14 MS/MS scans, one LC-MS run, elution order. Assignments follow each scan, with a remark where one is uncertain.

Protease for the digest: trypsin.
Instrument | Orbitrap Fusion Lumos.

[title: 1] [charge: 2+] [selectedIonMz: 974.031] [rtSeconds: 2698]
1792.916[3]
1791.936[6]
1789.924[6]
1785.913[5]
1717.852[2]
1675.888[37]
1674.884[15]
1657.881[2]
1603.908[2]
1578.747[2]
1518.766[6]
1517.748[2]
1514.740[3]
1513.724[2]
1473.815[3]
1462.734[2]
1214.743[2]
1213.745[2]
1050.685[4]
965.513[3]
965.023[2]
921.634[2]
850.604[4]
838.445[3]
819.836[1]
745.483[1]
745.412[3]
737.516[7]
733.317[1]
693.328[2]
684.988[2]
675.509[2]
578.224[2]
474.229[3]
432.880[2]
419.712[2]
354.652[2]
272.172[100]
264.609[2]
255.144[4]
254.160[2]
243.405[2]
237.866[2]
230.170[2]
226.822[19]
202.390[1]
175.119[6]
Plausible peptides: {"[+304.2071]-K[+304.2071]IAEYGSDSDPR isolated at M+1": "99%"}
Chemical formula: C72[13C]14H138N18[15N]4O28
From protein: Serine protein kinase (prkA, Q6MR70)
Neutral mass: 1946.047 Da (M+1 peak)
What each peak is:
175.119: y1
272.172: y2
474.229: y4
733.317: y7
737.516: b1
850.604: b2
921.634: b3
1050.685: b4
1213.745: b5
1674.884: b10
254.160: y2-H2O
255.144: y2-NH3
965.023: parent-NH3^2
1214.743: b5 iso1
1675.888: b10 iso1

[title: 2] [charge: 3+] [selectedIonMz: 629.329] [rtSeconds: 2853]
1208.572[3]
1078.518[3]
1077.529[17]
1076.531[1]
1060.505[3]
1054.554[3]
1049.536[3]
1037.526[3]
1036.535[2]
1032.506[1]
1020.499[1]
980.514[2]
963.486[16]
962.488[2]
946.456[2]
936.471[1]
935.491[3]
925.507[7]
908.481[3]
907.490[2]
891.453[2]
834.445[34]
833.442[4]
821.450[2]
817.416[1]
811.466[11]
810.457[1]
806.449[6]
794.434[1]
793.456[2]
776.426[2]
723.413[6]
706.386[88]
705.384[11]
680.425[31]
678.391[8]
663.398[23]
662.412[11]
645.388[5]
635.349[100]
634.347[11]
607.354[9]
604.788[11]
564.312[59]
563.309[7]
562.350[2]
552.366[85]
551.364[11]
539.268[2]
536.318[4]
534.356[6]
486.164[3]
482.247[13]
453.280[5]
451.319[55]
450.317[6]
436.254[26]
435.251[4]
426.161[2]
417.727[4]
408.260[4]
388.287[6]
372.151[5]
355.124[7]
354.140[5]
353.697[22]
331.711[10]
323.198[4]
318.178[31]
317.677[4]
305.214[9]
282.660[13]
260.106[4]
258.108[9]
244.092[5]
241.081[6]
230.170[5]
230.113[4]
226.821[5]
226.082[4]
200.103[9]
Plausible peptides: {"[+304.2071]-MQAAQENM[+15.9949]QT[-18.0106]K[+304.2071]": "40%"}
Neutral mass: 1884.965 Da
What each peak is:
451.319: y1
534.356: y2
662.412: y3
331.711: y3^2
436.254: b1
564.312: b2
635.349: b3
706.386: b4
834.445: b5
963.486: b6
1077.529: b7
645.388: y3-NH3
323.198: y3-NH3^2
817.416: b5-NH3
946.456: b6-NH3
1060.505: b7-NH3
408.260: a1
536.318: a2
607.354: a3
678.391: a4
806.449: a5
935.491: a6
1049.536: a7
200.103: int(QA)
226.082: int(EN-H2O)
230.113: int(QE-CO)
244.092: int(EN)
258.108: int(QE)
354.140: int(QEN-H2O)
372.151: int(QEN)
305.214: whole tag

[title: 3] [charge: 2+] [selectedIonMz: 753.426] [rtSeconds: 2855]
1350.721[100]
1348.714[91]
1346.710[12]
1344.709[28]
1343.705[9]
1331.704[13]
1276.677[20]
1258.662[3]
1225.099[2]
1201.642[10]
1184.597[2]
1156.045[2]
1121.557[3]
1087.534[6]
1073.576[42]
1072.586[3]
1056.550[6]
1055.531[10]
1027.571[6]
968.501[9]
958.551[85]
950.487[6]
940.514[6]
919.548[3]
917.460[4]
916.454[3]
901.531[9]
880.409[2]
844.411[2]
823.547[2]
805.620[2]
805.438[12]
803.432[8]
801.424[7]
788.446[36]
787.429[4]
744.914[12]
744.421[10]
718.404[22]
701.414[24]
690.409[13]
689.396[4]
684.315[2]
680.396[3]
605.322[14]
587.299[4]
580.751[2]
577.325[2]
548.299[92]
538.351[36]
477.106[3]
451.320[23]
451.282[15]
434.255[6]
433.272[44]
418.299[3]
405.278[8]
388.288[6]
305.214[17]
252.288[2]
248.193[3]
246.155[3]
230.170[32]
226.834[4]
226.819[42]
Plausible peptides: {"[+304.2071]-QN[+0.9840]GISYSK[+304.2071]": "99%"}
Chemical formula: C54[13C]14H110N12[15N]4O21
Neutral mass: 1504.837 Da
What each peak is:
451.320: y1
538.351: y2
701.414: y3
788.446: y4
901.531: y5
958.551: y6
1073.576: y7
433.272: b1
548.299: b2
605.322: b3
718.404: b4
805.438: b5
968.501: b6
1055.531: b7
1056.550: y7-NH3
787.429: b5-H2O
950.487: b6-H2O
405.278: a1
577.325: a3
690.409: a4
744.421: parent-H2O^2
744.914: parent-NH3^2
305.214: whole tag

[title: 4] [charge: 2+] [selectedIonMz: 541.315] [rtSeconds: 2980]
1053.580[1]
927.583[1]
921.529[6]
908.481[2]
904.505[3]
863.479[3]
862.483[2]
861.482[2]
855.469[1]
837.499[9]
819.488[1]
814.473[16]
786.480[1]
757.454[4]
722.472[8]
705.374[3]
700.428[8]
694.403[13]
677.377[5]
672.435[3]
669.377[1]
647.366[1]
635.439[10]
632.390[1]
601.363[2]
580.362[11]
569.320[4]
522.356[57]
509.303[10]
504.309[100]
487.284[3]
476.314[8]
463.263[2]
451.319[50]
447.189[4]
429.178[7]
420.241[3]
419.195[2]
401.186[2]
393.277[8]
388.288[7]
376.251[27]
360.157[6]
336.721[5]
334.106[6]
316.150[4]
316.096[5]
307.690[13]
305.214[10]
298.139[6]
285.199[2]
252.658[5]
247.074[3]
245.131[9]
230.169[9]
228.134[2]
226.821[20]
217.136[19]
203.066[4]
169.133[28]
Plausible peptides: {"LMDSIAK[+304.2071]": "98%"}
Chemical formula: C41[13C]7H85N9[15N]2O14S
Neutral mass: 1080.615 Da
What each peak is:
451.319: y1
522.356: y2
635.439: y3
722.472: y4
837.499: y5
245.131: b2
360.157: b3
447.189: b4
819.488: y5-H2O
429.178: b4-H2O
217.136: a2
419.195: a4
298.139: int(DSI-H2O)
316.096: int(MDS-H2O)
316.150: int(DSI)
334.106: int(MDS)
305.214: whole tag

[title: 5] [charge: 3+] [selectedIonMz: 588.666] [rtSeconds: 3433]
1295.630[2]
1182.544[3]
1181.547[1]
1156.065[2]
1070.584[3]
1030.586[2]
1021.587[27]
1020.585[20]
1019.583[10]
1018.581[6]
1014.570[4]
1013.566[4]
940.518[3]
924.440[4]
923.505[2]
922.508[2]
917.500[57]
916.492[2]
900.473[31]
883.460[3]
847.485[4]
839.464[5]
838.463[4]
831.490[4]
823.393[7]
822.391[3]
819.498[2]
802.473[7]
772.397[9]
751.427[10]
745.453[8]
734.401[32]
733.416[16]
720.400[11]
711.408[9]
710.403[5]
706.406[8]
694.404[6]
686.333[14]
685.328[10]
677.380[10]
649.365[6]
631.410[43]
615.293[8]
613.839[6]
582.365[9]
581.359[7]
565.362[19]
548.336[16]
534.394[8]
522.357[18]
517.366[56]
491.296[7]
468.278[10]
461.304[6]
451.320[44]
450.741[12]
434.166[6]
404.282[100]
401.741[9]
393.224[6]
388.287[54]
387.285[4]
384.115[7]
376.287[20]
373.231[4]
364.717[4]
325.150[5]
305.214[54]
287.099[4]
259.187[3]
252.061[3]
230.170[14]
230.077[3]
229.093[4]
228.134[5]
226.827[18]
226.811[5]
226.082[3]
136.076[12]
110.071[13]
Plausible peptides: no reliable match
Neutral mass: 1762.976 Da

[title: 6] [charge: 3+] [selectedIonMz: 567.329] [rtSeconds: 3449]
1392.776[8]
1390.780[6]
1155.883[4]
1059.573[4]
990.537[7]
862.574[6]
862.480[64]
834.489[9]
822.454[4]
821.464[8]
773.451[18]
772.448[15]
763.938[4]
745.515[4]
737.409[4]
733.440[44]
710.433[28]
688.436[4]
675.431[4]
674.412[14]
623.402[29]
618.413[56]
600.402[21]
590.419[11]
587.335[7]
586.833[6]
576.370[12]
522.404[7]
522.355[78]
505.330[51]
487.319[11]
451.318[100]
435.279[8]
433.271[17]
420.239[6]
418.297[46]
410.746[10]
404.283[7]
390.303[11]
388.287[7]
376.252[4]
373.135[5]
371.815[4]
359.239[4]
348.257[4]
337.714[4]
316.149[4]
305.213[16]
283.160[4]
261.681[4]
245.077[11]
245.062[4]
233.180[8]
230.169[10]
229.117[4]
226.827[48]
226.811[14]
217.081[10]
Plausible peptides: {"[+304.2071]-ISLN[+0.9840]EQSTAK[+304.2071]": "99%"}
Chemical formula: C61[13C]14H128N14[15N]4O25
From protein: Uncharacterized protein (Bd0161, Q6MRC7)
Neutral mass: 1698.965 Da
What each peak is:
451.318: y1
522.355: y2
261.681: y2^2
623.402: y3
710.433: y4
418.297: b1
505.330: b2
618.413: b3
733.440: b4
862.480: b5
990.537: b6
821.464: y5-NH3
410.746: y5-H2O^2
487.319: b2-H2O
600.402: b3-H2O
390.303: a1
590.419: a3
834.489: a5
217.081: int(N[+0.9840]E-CO)
229.117: int(LN[+0.9840])
245.077: int(N[+0.9840]E)
316.149: int(SLN[+0.9840])
373.135: int(N[+0.9840]EQ)
305.213: whole tag

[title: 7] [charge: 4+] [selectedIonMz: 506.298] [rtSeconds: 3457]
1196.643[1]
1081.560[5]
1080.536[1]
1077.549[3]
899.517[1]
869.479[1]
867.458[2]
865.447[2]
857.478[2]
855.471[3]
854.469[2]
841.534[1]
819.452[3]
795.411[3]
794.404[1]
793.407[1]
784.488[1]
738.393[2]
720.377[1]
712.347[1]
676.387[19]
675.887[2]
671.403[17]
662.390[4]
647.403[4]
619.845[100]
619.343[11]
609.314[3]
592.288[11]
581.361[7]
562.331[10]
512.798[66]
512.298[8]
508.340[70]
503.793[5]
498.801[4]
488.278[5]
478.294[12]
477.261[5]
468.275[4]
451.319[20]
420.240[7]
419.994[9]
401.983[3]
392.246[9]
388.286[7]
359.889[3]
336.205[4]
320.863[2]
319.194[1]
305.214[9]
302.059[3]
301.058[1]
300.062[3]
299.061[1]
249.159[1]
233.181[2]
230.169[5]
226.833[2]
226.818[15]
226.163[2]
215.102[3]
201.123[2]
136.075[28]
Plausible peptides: {"[+304.2071]-DGN[+0.9840]K[+304.2071]VDLYGK[+304.2071]": "99%"}
Chemical formula: C72[13C]21H151N15[15N]6O27
Neutral mass: 2021.163 Da
What each peak is:
451.319: y1
226.163: y1^2
508.340: y2
671.403: y3
336.205: y3^2
784.488: y4
899.517: y5
420.240: b1
477.261: b2
592.288: b3
512.798: b4^2
562.331: b5^2
619.845: b6^2
676.387: b7^2
503.793: b4-H2O^2
392.246: a1
215.102: int(VD)
647.403: int(N[+0.9840]K[+304.2071]V)
136.075: Imm-Y
305.214: whole tag

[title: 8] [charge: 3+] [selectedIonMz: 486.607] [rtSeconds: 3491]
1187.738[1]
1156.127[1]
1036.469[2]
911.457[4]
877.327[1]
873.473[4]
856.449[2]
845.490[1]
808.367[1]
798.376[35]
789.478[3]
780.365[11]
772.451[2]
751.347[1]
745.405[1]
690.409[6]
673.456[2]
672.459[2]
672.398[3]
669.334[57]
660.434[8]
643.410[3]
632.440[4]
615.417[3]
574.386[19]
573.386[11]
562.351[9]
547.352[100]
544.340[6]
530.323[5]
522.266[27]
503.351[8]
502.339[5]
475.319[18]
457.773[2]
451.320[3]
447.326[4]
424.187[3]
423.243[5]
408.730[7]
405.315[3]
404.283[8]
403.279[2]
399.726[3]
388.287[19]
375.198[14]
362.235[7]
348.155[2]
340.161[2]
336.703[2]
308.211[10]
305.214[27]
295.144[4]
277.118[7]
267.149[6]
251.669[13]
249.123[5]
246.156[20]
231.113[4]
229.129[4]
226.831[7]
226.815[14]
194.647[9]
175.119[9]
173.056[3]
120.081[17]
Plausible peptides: {"K[+304.2071]NIEFFEAR": "95%"}
Chemical formula: C61[13C]7H105N15[15N]2O18
Neutral mass: 1456.799 Da
What each peak is:
175.119: y1
246.156: y2
375.198: y3
522.266: y4
669.334: y5
798.376: y6
911.457: y7
547.352: b2
660.434: b3
789.478: b4
229.129: y2-NH3
780.365: y6-H2O
530.323: b2-NH3
643.410: b3-NH3
772.451: b4-NH3
405.315: a1
632.440: a3
249.123: int(EF-CO)
267.149: int(FF-CO)
277.118: int(EF)
295.144: int(FF)
348.155: int(FEA)
424.187: int(EFF)
120.081: Imm-F
305.214: whole tag

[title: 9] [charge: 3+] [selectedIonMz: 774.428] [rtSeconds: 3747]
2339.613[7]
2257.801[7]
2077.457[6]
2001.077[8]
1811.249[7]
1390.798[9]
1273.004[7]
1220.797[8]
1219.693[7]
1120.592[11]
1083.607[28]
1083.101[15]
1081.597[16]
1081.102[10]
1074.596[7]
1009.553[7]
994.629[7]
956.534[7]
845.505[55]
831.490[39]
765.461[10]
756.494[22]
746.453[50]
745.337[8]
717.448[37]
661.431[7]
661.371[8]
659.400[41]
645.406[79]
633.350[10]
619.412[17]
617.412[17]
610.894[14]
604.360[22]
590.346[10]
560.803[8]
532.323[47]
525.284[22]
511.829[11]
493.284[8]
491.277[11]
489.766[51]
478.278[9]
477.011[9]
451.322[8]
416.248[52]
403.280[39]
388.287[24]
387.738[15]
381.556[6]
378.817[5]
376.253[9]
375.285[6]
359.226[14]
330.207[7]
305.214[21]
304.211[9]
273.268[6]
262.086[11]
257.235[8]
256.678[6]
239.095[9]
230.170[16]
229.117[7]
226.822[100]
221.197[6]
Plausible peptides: {"[+304.2071]-GEILGGM[+15.9949]AAVEQPEK[+304.2071]PA": "90%"}
Chemical formula: C89[13C]14H171N21[15N]4O32S
Neutral mass: 2320.262 Da
What each peak is:
619.412: y3
845.505: y5
491.277: b2
604.360: b3
717.448: b4
831.490: b6
1120.592: b9
956.534: y6-NH3
478.278: y6-H2O^2
305.214: whole tag

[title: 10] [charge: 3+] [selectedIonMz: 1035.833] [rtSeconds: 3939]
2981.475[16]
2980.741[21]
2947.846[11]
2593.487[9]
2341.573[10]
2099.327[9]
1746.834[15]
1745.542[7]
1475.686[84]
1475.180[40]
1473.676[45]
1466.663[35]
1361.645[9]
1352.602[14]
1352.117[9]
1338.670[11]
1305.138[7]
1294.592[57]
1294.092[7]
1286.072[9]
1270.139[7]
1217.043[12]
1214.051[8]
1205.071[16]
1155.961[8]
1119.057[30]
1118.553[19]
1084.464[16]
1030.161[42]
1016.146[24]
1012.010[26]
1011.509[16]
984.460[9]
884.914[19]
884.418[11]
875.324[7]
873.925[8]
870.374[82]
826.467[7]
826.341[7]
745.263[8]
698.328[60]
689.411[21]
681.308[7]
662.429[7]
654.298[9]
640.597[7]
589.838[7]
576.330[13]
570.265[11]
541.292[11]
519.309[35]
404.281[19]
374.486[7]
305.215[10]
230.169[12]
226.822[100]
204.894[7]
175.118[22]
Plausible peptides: {"[+304.2071]-VDGLHYFSDNK[+304.2071]DVDGDQTYMR and a sodium ion in place of a proton (+21.982 Da), position not fixed by the fragments": "90%"}
Neutral mass: 3104.477 Da
What each peak is:
175.118: y1
570.265: y4
698.328: y5
870.374: y7
1084.464: y9
884.418: y12^2
1294.092: y19^2
404.281: b1
519.309: b2
576.330: b3
689.411: b4
826.467: b5
1338.670: b9
1011.509: b12^2
1118.553: b14^2
681.308: y5-NH3
1030.161: parent-NH3^3
305.215: whole tag
884.914: y12^2 iso1
1012.010: b12^2 iso1
1119.057: b14^2 iso1

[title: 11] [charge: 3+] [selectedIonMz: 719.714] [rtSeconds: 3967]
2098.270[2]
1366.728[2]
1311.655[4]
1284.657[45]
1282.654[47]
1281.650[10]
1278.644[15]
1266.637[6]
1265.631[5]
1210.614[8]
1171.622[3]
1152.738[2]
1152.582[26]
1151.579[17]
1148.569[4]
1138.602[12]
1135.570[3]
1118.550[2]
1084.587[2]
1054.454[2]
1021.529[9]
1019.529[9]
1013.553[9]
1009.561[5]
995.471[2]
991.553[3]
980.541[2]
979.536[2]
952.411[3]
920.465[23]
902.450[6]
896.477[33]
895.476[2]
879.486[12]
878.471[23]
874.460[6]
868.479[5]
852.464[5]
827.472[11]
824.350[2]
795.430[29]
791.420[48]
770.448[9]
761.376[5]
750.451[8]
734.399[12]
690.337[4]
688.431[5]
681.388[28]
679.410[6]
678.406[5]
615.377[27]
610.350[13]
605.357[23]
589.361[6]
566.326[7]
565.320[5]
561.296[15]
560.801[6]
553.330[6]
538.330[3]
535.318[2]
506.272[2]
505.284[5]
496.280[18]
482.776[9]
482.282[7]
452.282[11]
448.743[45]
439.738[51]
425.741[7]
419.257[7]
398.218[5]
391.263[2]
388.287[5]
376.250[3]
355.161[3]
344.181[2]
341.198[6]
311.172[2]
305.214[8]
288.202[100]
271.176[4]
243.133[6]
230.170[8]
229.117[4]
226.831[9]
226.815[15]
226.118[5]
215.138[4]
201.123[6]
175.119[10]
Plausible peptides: {"[+304.2071]-FTGANTLEVEGEN[-17.0265]GK[+304.2071]": "75%"}
Neutral mass: 2156.120 Da
What each peak is:
605.357: y3
734.399: y4
791.420: y5
920.465: y6
1019.529: y7
1148.569: y8
452.282: b1
553.330: b2
610.350: b3
681.388: b4
795.430: b5
896.477: b6
1009.561: b7
1138.602: b8
902.450: y6-H2O
535.318: b2-H2O
878.471: b6-H2O
991.553: b7-H2O
868.479: a6
344.181: int(TLE)
305.214: whole tag

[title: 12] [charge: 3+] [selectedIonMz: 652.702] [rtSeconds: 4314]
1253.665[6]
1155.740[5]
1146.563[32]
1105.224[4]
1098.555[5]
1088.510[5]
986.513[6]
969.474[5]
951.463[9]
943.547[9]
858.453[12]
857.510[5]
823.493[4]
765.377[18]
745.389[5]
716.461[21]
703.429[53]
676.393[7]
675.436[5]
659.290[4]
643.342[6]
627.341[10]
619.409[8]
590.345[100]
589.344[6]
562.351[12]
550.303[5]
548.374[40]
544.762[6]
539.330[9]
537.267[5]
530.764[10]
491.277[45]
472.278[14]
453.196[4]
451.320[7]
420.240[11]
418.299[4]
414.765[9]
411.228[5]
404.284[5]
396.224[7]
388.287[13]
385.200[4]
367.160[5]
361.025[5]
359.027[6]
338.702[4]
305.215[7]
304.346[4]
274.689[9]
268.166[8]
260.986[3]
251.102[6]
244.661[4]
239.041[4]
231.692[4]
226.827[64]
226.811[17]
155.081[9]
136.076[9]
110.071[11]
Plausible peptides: {"[+304.2071]-DAVIPGLQK[+304.2071]DYE": "50%", "[+304.2071]-DAVIPGIQK[+304.2071]DYE": "50%"}
I/L variants: identical fragment masses.
Neutral mass: 1955.084 Da
What each peak is, taking the likeliest candidate:
858.453: y4
986.513: y5
550.303: y6^2
1253.665: y8
627.341: y8^2
420.240: b1
491.277: b2
590.345: b3
703.429: b4
857.510: b6
823.493: b10^2
969.474: y5-NH3
562.351: a3
675.436: a4
268.166: int(IPG)
396.224: int(PGLQ)
676.393: int(QK[+304.2071]D)
943.547: int(PGLQK[+304.2071]D)
136.076: Imm-Y
305.215: whole tag

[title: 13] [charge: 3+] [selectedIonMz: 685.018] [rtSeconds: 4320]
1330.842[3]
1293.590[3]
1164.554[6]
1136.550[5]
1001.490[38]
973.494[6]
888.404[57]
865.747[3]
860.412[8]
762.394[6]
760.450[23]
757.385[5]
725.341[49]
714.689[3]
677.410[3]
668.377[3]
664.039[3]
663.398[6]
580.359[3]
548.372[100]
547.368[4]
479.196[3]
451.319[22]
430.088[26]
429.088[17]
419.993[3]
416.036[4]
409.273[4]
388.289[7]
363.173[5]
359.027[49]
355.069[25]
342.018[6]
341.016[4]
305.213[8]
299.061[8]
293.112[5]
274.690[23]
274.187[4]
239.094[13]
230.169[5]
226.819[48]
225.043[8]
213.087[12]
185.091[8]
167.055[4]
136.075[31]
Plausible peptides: {"[+304.2071]-SW[+31.9898]DYLYEPDPK[+304.2071]": "85%"}
Chemical formula: C83[13C]14H139N15[15N]4O29
Neutral mass: 2052.032 Da
What each peak is:
451.319: y1
548.372: y2
274.690: y2^2
663.398: y3
760.450: y4
725.341: b3
888.404: b4
1001.490: b5
1164.554: b6
1293.590: b7
860.412: a4
973.494: a5
1136.550: a6
185.091: int(PD-CO)
213.087: int(PD)
293.112: int(YE)
136.075: Imm-Y
305.213: whole tag

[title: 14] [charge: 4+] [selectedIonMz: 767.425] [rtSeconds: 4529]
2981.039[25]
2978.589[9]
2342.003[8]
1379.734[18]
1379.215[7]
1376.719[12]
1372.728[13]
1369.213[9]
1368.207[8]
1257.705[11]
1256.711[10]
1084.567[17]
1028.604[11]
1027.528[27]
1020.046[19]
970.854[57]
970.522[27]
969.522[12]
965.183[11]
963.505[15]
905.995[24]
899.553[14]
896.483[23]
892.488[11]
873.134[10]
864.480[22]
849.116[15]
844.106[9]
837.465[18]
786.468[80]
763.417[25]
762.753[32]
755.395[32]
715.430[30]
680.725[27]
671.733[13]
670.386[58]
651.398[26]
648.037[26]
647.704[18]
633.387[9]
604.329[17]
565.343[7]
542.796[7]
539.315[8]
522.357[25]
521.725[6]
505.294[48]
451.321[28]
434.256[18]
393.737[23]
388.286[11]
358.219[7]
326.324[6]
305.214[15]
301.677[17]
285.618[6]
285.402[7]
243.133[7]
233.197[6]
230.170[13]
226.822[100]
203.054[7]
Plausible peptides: {"[+304.2071]-EAPLAIELDHDK[+304.2071]VMNMQ[+0.9840]AK[+304.2071]": "90%", "[+304.2071]-EAPLAIELDHDK[+304.2071]VMN[+0.9840]MQAK[+304.2071]": "10%"}
Same sequence; the site is what is uncertain.
Chemical formula: C116[13C]21H227N27[15N]6O40S2
Neutral mass: 3065.671 Da
What each peak is, taking the likeliest candidate:
451.321: y1
522.357: y2
651.398: y3
896.483: y5
1027.528: y6
837.465: y9^2
905.995: y10^2
604.329: y10^3
963.505: y11^2
1020.046: y12^2
1084.567: y13^2
434.256: b1
505.294: b2
715.430: b4
786.468: b5
899.553: b6
1028.604: b7
1256.711: b9
647.704: b12^3
680.725: b13^3
849.116: b17^3
633.387: y3-H2O
243.133: int(IE)
305.214: whole tag
648.037: b12^3 iso1
1257.705: b9 iso1